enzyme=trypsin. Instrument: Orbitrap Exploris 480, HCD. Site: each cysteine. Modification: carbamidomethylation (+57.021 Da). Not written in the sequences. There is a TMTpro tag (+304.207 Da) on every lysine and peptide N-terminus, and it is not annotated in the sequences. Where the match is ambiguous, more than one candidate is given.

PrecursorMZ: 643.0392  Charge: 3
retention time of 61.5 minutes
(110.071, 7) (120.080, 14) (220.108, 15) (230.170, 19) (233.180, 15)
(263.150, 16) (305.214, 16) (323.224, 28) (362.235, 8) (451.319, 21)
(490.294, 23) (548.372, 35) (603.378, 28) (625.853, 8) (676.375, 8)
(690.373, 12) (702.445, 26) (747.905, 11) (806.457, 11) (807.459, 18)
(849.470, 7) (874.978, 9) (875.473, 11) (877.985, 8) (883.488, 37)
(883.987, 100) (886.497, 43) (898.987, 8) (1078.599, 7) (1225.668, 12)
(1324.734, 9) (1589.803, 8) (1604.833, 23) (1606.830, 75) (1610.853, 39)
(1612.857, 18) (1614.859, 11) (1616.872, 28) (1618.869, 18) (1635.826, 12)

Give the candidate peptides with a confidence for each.
GQIVFMNREPK
Reliability: 0.99

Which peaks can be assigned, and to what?
y1+	451.319
y2+	548.372
y6+	1078.599
y7+	1225.668
y8+	1324.734
b1+	362.235
b2+	490.294
b3+	603.378
b4+	702.445
b8++	625.853
b9++	690.373
immonium F	120.080
whole tag	305.214

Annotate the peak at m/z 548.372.
The ion observed at m/z 548.372 is y2+. It represents the last 2 residues (PK), charge 1+.

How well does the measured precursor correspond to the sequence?
Calculation gives m/z 643.0408, hence an error of -2.5 ppm.

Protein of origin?
Complement C4-A (C4A, P0C0L4), residues 513 to 523 (other genes whose proteins hold it: 1).